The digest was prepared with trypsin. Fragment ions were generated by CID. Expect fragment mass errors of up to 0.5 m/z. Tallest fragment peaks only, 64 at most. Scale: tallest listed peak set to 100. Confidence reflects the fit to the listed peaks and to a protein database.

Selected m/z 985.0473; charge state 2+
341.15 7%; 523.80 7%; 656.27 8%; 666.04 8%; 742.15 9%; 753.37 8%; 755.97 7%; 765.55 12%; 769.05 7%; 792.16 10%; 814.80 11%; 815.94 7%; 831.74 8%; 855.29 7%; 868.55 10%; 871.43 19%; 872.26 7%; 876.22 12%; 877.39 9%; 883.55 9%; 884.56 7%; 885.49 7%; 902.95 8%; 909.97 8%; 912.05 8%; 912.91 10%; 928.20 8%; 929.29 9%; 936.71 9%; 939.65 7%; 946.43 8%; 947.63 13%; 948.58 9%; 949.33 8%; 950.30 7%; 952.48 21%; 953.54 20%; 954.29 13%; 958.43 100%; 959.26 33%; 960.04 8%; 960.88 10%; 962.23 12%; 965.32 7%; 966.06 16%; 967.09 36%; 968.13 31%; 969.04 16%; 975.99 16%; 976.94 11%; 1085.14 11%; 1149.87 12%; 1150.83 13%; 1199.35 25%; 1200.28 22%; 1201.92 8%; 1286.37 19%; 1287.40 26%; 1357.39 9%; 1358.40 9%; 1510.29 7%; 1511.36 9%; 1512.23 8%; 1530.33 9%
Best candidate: NILVTAASGGVGHYAVQLAK (secure, 99%)
Modified residues: none | Chemical formula: C88H145N25O26 | Monoisotopic mass: 1968.0793 Da | Intensity explained: 25% | Bond coverage: 9 of 19 | Neutral mass: 1968.080 Da | Stretches of unproven order: N1-I2, V4-A6, V11-G12, Y14-L18, A19-K20
Marked peaks:
mz,ion
341.15,b3
666.04,b7-NH3
742.15,a8
753.37,b8-NH3
792.16,y7
814.80,y17 2+
871.43,y18 2+
876.22,b18 2+
929.29,y8
965.32,b11-H2O
975.99,prec-H2O 2+
1085.14,y10
1199.35,y12
1200.28,y12 iso1
1286.37,y13
1357.39,y14
1358.40,y14 iso1